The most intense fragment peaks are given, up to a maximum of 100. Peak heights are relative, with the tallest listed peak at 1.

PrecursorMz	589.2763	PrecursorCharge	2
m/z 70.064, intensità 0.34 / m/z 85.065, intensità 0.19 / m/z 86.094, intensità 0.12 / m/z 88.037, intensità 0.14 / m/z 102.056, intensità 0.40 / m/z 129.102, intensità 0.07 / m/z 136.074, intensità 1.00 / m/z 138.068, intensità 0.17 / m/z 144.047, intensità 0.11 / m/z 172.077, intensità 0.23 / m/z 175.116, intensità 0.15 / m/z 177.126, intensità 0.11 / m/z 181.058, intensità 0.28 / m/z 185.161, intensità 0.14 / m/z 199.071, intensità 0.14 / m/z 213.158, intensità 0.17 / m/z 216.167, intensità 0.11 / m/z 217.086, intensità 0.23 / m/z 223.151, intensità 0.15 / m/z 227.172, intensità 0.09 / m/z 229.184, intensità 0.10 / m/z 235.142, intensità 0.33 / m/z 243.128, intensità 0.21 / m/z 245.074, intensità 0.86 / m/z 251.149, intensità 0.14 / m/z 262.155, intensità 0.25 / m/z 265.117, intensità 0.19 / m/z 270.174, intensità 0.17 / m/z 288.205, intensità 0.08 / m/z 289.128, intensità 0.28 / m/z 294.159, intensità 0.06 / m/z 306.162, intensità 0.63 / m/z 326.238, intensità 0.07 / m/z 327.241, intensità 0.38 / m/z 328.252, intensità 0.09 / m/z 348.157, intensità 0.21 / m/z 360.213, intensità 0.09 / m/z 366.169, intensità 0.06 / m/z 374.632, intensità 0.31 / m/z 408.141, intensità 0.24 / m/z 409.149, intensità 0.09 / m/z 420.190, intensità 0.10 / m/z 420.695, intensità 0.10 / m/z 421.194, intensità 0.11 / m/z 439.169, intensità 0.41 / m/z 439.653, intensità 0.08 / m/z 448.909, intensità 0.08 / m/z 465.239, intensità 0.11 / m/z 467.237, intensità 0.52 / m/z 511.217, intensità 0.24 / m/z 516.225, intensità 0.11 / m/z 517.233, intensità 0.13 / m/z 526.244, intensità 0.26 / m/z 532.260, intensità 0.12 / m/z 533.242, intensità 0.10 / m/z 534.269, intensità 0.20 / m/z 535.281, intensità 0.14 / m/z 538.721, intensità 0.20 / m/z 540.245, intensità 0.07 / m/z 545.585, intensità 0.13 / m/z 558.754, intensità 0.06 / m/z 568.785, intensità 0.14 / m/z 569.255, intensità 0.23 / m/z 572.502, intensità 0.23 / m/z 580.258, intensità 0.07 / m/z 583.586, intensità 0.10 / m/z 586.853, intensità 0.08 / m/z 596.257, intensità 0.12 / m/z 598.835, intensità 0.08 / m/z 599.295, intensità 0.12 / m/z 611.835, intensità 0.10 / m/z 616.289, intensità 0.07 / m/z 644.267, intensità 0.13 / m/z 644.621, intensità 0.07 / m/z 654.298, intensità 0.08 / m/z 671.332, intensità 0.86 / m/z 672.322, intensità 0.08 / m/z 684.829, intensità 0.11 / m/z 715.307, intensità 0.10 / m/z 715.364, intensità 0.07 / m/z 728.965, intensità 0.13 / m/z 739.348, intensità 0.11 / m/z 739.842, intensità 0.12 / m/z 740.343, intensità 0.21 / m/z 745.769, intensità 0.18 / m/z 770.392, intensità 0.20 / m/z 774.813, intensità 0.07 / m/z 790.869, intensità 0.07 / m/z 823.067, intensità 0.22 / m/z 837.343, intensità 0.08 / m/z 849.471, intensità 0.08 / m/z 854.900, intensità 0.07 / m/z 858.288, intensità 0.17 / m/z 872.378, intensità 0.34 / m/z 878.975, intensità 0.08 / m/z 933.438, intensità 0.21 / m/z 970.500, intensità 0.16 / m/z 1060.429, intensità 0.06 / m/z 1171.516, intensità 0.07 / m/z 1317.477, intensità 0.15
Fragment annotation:
y1 +R 175.116
y2 +M 306.162
y3 +D 421.194
y4 +L 534.269
y5 +H 671.332
y6 +V 770.392
y7²⁺ +Y 467.237
b2 +DE 245.074
b3 +Y 408.141
b5 +VH 644.267
b7 +LD 872.378
y2-NH3 289.128
y5-NH3 654.298
b6-H2O 739.348
a2 217.086
precursor-H2O²⁺ 580.258
imm(L/I) 86.094
imm(E) 102.056
imm(Y) 136.074
Match: DEYVHLDMR
Certainty: 0.90
Calculated monoisotopic mass: 1176.5234 Da; Bonds covered: 7 of 8; Source protein: succinate dehydrogenase (sdhA, I3R8D5); Protein positions: 300-308; Species: Haloferax mediterranei; Observed mass: 1176.538 Da; Termini: one end was not made by the enzyme

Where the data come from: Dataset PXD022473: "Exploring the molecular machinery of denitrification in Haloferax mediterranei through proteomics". Organism of origin: Haloferax mediterranei ATCC 33500. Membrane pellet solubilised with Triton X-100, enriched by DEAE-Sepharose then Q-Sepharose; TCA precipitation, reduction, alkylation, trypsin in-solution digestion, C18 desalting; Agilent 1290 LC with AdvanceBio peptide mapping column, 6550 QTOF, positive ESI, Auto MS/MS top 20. Sample details: strain: R-4 (ATCC 33500); material: membrane fraction (detergent micelles); genotype: wild type; treatment: anaerobic with 50 mM nitrate (denitrifying); time: 6 days anaerobic incubation; medium: 20% salt water with 0.5% yeast extract; extract: Triton X-100 solubilised membrane proteins; method: reversed-phase peptide LC, positive ESI QTOF, Auto MS/MS. Proteolysis: trypsin. Fragment ions were generated by CID.